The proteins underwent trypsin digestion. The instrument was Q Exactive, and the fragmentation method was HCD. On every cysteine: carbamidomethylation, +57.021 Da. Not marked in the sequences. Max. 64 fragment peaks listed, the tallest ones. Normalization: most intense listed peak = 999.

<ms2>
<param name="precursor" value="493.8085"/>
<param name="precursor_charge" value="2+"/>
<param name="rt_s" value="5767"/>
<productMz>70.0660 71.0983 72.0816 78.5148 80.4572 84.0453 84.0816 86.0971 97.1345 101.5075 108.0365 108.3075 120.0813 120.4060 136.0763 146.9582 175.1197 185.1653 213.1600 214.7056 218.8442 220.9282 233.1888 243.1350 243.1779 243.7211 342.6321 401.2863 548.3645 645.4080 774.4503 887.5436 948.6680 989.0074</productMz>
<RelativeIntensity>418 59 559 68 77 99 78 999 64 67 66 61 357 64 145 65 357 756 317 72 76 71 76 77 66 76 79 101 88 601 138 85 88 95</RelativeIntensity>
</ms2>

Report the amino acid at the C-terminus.
Arginine (R)

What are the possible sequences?
VLEPFLLR
How sure: 99%

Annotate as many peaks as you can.
70.07 immonium P, 72.08 immonium V, 84.05 immonium E-H2O, 86.10 immonium L/I, 120.08 immonium F, 175.12 y1, 185.17 a2, 213.16 b2, 243.14 int. LE, 401.29 y3, 548.36 y4, 645.41 y5, 774.45 y6, 887.54 y7